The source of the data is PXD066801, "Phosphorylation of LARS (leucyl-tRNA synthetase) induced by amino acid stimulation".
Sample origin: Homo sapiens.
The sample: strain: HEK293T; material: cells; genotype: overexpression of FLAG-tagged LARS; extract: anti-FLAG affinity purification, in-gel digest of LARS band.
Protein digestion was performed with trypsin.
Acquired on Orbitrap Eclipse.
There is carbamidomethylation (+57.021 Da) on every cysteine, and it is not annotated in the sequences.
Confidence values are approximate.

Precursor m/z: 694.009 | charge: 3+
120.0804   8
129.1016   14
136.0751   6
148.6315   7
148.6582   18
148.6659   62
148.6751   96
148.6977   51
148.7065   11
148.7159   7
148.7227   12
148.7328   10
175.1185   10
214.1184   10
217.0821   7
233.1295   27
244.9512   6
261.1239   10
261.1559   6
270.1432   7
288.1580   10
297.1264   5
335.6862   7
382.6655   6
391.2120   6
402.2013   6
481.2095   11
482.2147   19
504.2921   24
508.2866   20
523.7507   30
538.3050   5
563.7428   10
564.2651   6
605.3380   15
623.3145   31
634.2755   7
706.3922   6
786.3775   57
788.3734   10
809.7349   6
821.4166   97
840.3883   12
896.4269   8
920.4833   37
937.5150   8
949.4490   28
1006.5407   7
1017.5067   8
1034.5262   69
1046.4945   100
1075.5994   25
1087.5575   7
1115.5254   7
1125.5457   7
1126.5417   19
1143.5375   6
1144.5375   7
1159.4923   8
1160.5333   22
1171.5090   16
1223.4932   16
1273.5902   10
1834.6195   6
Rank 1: RSFITTDVNPYYDSFVR
Reliability: 99%
Competing matches: n/a
Modifications: none
Elemental formula: C95H138N24O29
Calculated monoisotopic mass: 2079.0062 Da
Residues the ladder does not order: R1-F3, S14-V16
What each peak is: 1046.49: y8; 821.42: b7; 1034.53: b9; 786.38: y6; 920.48: b8; 623.31: y5; 523.75: y8(2+); 949.45: y7; 233.13: PY-CO internal; 504.29: b4; 1160.53: y9; 508.29: y4; 605.34: b5; 261.12: PY internal; 214.12: VN internal; 175.12: y1; 120.08: imm(F); 1017.51: b9-NH3; 217.08: TD internal; 136.08: imm(Y); 402.20: b7-H2O(2+); 706.39: b6; 391.21: b3